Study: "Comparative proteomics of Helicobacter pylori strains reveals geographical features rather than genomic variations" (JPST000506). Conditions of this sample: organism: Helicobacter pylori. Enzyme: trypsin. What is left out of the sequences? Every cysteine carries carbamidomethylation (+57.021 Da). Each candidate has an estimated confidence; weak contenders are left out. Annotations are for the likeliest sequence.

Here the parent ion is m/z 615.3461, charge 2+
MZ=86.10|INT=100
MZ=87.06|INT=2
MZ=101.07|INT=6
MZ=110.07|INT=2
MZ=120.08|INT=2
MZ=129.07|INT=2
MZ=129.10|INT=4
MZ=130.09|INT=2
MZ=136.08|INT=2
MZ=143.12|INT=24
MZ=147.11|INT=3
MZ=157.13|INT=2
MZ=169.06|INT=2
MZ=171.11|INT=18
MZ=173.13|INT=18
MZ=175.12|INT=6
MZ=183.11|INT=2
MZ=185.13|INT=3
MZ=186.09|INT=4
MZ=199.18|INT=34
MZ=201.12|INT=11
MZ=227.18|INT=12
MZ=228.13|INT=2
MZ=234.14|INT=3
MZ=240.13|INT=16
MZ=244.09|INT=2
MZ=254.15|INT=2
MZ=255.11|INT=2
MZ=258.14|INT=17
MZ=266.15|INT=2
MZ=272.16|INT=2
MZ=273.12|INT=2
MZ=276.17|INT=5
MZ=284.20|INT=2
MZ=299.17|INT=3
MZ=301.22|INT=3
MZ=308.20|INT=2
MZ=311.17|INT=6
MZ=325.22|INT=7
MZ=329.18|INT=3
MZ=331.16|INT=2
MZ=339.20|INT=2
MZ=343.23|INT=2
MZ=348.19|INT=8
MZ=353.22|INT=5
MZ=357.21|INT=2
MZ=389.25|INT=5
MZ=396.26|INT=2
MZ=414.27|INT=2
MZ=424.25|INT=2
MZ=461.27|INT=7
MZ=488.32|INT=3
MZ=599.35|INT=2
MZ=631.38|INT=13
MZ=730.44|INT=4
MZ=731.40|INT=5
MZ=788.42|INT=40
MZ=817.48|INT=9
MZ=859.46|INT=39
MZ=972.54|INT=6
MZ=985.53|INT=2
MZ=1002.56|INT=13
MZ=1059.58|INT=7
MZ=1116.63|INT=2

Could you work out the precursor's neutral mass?
1228.678 Da, found by subtracting 1.00728 from the m/z and multiplying the difference by 2.

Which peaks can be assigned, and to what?
175.12 → y1+ +R
276.17 → y2+ +T
389.25 → y3+ +L
488.32 → y4+ +V
731.40 → y6+ +DQ
788.42 → y7+ +G
859.46 → y8+ +A
972.54 → y9+ +L
1059.58 → y10+ +S
171.11 → b2+ +GL
258.14 → b3+ +S
599.35 → y5-NH3+
240.13 → b3-H2O+
353.22 → b4-H2O+
424.25 → b5-H2O+
143.12 → a2+
129.07 → internal AG
157.13 → internal LA-CO
173.13 → internal LS-CO
183.11 → internal LS-H2O
185.13 → internal LA
201.12 → internal LS
228.13 → internal QV
244.09 → internal DQ
254.15 → internal SLA-H2O
272.16 → internal SLA
329.18 → internal SLAG
86.10 → immonium L/I
101.07 → immonium Q

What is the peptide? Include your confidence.
GLSLAGDQVLTR [confident]
Another precursor seems to contribute: ILGQSVGLLNSK, charge 2, m/z 614.87; its peaks: y1+ 147.11, b2+ 227.18, y2+ 234.14, b3+ 284.20, y3+ 348.19, y4+ 461.27, y6+ 631.38, y7+ 730.44, y8+ 817.48, y10+ 1002.56